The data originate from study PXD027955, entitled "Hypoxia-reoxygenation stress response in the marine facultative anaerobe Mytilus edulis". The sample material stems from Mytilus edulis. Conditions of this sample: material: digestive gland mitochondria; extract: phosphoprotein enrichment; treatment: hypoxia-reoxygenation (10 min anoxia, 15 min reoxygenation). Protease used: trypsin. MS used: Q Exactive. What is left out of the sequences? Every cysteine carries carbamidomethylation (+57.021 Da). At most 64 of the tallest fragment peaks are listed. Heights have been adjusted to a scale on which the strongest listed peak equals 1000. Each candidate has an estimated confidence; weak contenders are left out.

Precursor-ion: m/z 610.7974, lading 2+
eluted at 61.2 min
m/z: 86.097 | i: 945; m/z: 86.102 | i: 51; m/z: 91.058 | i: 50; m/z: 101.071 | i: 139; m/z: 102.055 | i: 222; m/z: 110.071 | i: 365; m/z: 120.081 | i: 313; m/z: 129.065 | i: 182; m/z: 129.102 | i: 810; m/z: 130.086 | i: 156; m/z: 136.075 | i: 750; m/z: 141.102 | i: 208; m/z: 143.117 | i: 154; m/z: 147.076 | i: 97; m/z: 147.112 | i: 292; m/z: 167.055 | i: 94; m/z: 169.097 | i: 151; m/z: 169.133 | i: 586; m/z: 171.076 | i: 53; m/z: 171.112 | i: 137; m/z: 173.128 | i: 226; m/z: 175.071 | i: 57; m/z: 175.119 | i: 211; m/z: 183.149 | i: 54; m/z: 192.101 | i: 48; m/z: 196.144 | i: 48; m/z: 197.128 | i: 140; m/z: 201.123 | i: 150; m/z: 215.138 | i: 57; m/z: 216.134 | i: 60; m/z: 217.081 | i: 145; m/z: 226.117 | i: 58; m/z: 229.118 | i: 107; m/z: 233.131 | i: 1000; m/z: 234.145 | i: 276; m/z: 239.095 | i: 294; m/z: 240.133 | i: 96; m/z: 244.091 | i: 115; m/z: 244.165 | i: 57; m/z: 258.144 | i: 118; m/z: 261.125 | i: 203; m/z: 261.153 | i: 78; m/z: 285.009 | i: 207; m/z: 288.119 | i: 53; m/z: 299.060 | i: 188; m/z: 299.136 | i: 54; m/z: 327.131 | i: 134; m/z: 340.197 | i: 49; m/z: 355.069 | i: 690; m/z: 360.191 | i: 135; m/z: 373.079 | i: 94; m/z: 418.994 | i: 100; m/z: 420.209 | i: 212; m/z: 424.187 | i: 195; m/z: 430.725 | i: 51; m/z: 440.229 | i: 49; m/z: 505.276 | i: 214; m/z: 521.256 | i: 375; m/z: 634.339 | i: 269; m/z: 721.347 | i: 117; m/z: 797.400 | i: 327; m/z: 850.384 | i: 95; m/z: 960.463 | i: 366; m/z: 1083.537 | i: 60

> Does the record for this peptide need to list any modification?
Yes, the following: oxidation on M1.

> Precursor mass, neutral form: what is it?
That works out to 1219.580 Da: (m/z − 1.00728) × 2.

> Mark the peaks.
y1 +K = 147.112; y2 +S = 234.145; y4 +GE = 420.209; y5 +T = 521.256; y6 +I = 634.339; y7 +Y = 797.400; y8 +Y = 960.463; b2 +M(ox)I = 261.125; b3 +Y = 424.187; y1-H2O = 129.102; y1-NH3 = 130.086; y2-H2O = 216.134; b2-CH4SO = 197.128; b3-CH4SO = 360.191; a2 = 233.131; IT internal = 215.138; ES internal = 217.081; TGE internal = 288.119; YY-CO internal = 299.136; YY internal = 327.131; imm. L/I = 86.097; imm. E = 102.055; imm. Y = 136.075

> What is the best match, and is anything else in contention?
M(ox)IYYITGESK, high, 99%

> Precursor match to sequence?
The computed m/z is 610.7970; the error is therefore +0.6 ppm.

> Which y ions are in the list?
y1, y2, y4, y5, y6, y7 and y8.

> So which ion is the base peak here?
You are looking at a2 at m/z 233.131, which corresponds to the first 2 residues (MI), charge 1+, minus CO.

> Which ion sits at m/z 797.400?
The identity of the m/z 797.400 peak is y7: the last 7 residues (YITGESK), charge 1+.